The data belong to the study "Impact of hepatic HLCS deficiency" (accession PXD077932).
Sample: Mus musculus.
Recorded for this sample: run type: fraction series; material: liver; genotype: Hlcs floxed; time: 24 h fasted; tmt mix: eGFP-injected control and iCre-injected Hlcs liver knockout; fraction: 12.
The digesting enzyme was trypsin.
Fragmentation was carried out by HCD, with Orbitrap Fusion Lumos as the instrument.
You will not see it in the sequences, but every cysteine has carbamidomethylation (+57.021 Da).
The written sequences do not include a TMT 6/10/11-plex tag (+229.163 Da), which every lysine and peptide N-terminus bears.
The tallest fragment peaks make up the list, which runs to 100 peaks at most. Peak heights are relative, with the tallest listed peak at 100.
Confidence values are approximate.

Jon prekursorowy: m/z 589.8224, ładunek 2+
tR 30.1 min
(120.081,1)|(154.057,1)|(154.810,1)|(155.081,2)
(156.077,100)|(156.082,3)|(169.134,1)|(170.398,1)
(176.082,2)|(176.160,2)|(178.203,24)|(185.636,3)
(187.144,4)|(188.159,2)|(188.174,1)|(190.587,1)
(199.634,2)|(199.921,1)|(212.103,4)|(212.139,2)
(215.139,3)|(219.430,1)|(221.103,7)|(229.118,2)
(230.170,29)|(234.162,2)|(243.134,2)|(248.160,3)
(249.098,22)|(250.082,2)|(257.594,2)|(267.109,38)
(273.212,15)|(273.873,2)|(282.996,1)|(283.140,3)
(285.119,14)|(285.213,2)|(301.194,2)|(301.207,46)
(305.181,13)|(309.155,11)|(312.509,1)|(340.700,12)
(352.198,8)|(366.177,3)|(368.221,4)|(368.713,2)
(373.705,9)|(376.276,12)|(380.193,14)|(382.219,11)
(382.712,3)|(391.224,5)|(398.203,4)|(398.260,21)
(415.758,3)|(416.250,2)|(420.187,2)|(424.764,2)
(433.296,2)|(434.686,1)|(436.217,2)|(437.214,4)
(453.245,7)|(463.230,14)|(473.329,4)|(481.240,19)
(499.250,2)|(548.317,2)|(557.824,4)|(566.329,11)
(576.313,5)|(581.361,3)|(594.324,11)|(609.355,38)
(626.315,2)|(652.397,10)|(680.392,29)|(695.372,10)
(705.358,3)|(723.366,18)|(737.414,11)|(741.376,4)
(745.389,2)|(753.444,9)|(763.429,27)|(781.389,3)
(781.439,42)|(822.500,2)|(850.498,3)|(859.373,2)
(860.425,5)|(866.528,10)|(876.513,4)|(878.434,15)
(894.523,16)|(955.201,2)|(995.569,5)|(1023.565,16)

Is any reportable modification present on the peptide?
No, none.

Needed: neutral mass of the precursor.
Using (m/z − 1.00728) × 2, the mass is 1177.630 Da.

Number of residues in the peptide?
9 residues.

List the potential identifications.
1. APPNATLEH (0.99)

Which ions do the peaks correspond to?
m/z 156.077: y1
m/z 187.144: internal-TL-28
m/z 212.103: internal-PN
m/z 215.139: internal-TL
m/z 230.170: intact tag
m/z 243.134: internal-LE
m/z 267.109: y2-18
m/z 273.212: a1
m/z 283.140: internal-PNA
m/z 285.119: y2
m/z 301.207: b1
m/z 309.155: internal-PPN
m/z 380.193: y3-18
m/z 398.203: y3
m/z 398.260: b2
m/z 481.240: y4-18
m/z 499.250: y4
m/z 581.361: a4
m/z 594.324: internal-PPNATL
m/z 609.355: b4
m/z 626.315: internal-PNATLE
m/z 652.397: a5
m/z 680.392: b5
m/z 753.444: a6
m/z 763.429: b6-18
m/z 781.389: y7
m/z 781.439: b6
m/z 860.425: y8-18
m/z 866.528: a7
m/z 876.513: b7-18
m/z 878.434: y8
m/z 894.523: b7
m/z 995.569: a8
m/z 1023.565: b8

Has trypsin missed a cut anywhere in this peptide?
Count: 0.

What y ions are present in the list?
y1, y2, y3, y4, y7 and y8.